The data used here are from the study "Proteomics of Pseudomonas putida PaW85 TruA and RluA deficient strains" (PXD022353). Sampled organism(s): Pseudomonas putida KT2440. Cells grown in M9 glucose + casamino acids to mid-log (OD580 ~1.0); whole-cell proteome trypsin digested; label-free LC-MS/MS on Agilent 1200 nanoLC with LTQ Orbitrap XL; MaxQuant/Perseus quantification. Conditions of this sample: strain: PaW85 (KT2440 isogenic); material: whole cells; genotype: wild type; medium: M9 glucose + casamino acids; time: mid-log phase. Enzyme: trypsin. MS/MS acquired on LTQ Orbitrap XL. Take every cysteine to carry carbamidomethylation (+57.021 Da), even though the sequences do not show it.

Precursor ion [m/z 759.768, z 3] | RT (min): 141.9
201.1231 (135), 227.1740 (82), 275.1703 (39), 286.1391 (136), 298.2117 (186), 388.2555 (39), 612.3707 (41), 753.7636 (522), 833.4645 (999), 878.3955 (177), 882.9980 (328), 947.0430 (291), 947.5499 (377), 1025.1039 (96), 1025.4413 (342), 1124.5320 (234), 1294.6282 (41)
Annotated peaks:
ion	m/z
a2+	201.1231
y3+	275.1703
b3+	286.1391
internal-VVV	298.2117
y4+	388.2555
b6+	612.3707
prec-H2O+++	753.7636
y16++	833.4645
y17++	882.9980
y18++	947.0430
y18++ isotope	947.5499
Best candidate: EVGVKVPVVVRLEGNNAELGAK - good, 90%
Modifications: none; Elemental formula: C100H173N29O31; Matched intensity: 76%; Source protein: Succinate--CoA ligase [ADP-forming] subunit beta (sucC, Q88FB2)